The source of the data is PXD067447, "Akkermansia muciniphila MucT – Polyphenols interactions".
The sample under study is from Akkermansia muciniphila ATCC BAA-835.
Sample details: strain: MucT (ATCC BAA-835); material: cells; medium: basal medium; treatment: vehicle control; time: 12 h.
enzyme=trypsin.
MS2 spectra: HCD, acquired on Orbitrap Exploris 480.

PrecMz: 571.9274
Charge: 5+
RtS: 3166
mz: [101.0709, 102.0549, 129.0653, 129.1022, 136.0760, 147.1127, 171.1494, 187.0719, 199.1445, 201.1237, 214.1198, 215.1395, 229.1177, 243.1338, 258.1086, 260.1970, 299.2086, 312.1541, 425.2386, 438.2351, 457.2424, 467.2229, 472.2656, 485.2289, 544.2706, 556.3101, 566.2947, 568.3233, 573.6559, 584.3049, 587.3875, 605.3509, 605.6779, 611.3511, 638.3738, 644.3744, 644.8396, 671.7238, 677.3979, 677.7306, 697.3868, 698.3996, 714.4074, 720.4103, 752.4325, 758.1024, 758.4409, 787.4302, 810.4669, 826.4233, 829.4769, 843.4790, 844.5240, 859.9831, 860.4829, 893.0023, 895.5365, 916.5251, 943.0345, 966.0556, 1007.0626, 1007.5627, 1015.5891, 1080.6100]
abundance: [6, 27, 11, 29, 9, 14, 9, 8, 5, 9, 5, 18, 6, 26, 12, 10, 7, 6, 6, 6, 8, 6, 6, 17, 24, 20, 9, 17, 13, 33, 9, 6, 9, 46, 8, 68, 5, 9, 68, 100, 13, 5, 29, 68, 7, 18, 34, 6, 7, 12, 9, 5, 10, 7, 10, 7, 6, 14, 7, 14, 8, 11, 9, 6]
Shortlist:
#1 AGELGGVLEVVLNRLAEYQEKAQKLK (prob. 99%)
PTMs: none
Formula: C127H215N35O39
Precursor mass error: +3.1 ppm
Intensity explained: 79%
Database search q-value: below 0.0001
Protein: Type II secretion system protein (Amuc_1584, B2ULL7)
Position in protein: 150-175
Order taken from the database: A1-G2, L4-V7, N13-E17, Y18-Q19, E20-K21, A22-K24
Assignments: y17(3+) iso1 677.7306; y16(3+) 644.3744; y17(3+) 677.3979; y18(3+) 720.4103; y15(3+) 611.3511; y19(3+) iso1 758.4409; b7 584.3049; y1-18 129.1022; Imm-E 102.0549; internal EL 243.1338; a7 556.3101; internal EL-28 215.1395; y19(3+) 758.1024; y9(2+) 568.3233; y16(2+) 966.0556; y1 147.1127; y15(2+) 916.5251; y14(3+) 573.6559; b8 697.3868; b9 826.4233; b3 258.1086; b2 129.0653; y7 844.5240; y14(2+) iso1 860.4829; y2 260.1970; b7-18 566.2947; y17(2+) 1015.5891; Imm-Y 136.0760; y5 587.3875; internal EV-28 201.1237; internal VV-28 171.1494; internal QEKA 457.2424; internal GE 187.0719; y14(2+) 859.9831; b15-17(2+) 752.4325; internal EV 229.1177; a2 101.0709; b6-18 467.2229; internal VV 199.1445; internal GGV 214.1198